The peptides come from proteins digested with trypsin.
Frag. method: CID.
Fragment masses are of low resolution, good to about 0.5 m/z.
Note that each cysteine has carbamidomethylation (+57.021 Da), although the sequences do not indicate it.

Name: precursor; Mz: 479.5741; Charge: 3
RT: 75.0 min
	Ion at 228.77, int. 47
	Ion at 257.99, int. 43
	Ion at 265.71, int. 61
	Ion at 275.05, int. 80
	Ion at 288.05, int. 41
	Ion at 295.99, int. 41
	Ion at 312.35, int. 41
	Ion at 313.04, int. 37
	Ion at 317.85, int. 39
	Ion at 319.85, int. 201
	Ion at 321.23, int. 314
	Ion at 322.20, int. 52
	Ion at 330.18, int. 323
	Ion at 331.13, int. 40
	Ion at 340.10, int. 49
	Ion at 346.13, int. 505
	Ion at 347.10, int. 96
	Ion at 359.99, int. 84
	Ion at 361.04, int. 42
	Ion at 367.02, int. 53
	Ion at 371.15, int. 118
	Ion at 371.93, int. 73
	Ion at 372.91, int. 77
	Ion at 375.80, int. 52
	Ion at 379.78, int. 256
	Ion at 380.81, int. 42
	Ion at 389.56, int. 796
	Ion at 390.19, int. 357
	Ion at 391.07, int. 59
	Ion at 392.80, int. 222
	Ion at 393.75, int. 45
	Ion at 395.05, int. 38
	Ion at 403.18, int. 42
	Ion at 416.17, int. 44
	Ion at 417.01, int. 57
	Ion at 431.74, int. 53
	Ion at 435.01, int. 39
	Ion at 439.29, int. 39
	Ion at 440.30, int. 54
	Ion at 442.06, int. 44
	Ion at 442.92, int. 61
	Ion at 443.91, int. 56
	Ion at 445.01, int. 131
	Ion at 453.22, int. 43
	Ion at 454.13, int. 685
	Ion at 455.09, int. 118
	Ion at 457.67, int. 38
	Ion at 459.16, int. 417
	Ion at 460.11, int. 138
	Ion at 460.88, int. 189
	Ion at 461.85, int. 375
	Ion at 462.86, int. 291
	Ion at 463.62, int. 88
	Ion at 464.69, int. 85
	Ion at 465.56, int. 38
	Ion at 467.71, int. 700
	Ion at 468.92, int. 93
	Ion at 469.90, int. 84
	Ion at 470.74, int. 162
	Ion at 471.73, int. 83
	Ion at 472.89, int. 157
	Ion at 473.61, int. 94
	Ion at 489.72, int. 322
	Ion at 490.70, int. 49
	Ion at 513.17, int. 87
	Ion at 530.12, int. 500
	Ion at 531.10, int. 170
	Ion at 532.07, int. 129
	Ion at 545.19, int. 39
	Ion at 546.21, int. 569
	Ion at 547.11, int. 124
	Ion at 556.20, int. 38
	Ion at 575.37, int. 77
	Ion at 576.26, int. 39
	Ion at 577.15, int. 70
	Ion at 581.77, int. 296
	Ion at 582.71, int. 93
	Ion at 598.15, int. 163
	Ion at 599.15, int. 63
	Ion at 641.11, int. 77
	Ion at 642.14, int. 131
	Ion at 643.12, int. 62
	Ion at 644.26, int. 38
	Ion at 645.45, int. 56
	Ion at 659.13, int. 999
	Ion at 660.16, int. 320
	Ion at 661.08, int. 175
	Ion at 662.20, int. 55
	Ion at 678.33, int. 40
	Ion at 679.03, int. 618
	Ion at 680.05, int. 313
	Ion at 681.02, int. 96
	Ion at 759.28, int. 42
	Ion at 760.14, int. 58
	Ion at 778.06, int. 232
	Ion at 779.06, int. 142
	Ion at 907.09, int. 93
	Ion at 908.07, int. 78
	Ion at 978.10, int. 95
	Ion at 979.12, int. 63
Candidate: TWDEFVEALAQK
Reliability: 99%
Modifications: none; Molecular formula: C66H97N15O21; Calculated monoisotopic mass: 1435.6983 Da; Precursor error: +1.5 ppm; Matched intensity: 53%; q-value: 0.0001; Observed mass: 1435.700 Da
Peak identities: 275.05 -> y2+ | 288.05 -> b2+ | 330.18 -> y6++ | 346.13 -> y3+ | 379.78 -> y7++ | 389.56 -> b6++ | 453.22 -> y8++ | 454.13 -> b7++ | 459.16 -> y4+ | 460.11 -> y4+ isotope | 473.61 -> prec-H2O+++ | 489.72 -> b8++ | 513.17 -> y5-NH3+ | 530.12 -> y5+ | 531.10 -> y5+ isotope | 546.21 -> b9++ | 581.77 -> b10++ | 659.13 -> y6+ | 660.16 -> y6+ isotope | 679.03 -> b5+ | 680.05 -> b5+ isotope | 778.06 -> b6+ | 779.06 -> b6+ isotope | 907.09 -> b7+ | 978.10 -> b8+ | 979.12 -> b8+ isotope